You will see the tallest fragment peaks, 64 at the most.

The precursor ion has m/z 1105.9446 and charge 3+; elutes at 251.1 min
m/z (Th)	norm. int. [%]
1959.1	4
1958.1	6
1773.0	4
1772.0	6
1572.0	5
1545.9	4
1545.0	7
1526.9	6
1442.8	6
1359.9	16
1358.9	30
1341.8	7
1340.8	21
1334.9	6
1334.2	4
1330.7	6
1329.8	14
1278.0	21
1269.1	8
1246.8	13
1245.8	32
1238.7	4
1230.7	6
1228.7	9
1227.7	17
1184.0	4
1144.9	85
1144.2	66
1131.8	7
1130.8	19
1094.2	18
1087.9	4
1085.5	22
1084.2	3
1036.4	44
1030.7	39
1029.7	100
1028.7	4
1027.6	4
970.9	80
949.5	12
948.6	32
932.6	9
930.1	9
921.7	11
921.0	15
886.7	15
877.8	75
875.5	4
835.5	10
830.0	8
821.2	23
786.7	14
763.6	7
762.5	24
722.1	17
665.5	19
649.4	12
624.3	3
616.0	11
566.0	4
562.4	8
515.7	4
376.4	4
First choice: [TMT6plex]-FVC[Carbamidomethyl]AQLPNAVLESISVIDTPGILSGEK[TMT6plex] (0.99)
Explained intensity: 82%
Protein match: EH domain-containing protein 3 (Ehd3, Q8R491)
Observed mass: 3314.812 Da
Order not fixed by the main ion series: F1-Q5, P7-A9, S13-I14, G25-E26
Ion assignments: 376.4 y1, 515.7 y8 2+, 562.4 y3, 566.0 y9 2+, 616.0 b9 2+, 649.4 y4, 665.5 b10 2+, 722.1 b11 2+, 762.5 y5, 763.6 y5 M+1, 786.7 b12 2+, 821.2 b13-H2O 2+ or y14-NH3 2+, 835.5 b5, 875.5 y6, 877.8 b14-H2O 2+, 886.7 b14 2+, 921.0 b15-H2O 2+, 930.1 b15 2+, 932.6 y7, 948.6 b6, 949.5 b6 M+1, 970.9 b16-H2O 2+, 1028.7 b7-NH3, 1029.7 y8, 1030.7 y8 M+1, 1036.4 b17 2+, 1130.8 y9, 1131.8 y9 M+1, 1144.2 b19 2+, 1227.7 y10-H2O, 1230.7 b9, 1245.8 y10, 1246.8 y10 M+1, 1278.0 b22 2+, 1329.8 b10, 1330.7 b10 M+1, 1334.2 b23 2+, 1340.8 y24 2+ or y11-H2O, 1358.9 y11, 1359.9 y11 M+1, 1442.8 b11, 1526.9 y13-H2O, 1545.0 y13, 1545.9 y13 M+1, 1572.0 b12, 1772.0 b14, 1773.0 b14 M+1, 1958.1 b16, 1959.1 b16 M+1

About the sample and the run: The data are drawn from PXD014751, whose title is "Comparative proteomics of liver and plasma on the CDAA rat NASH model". organism=Rattus norvegicus. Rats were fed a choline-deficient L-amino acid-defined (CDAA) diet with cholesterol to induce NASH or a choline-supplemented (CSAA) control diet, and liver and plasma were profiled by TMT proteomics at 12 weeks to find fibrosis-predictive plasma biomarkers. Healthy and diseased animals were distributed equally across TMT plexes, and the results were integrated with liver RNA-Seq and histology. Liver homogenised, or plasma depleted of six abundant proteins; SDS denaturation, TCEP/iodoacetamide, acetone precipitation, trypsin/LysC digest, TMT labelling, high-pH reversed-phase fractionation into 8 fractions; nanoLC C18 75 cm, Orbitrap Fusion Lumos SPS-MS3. Recorded for this sample: strain: Han Wistar (RjHan:WI); time: 12 weeks on diet; diet: CDAA and CSAA animals mixed in one TMT plex. Cleavage enzyme: trypsin. These are CID spectra acquired on Orbitrap Fusion Lumos. MS2 resolution: low (0.5 m/z tolerance).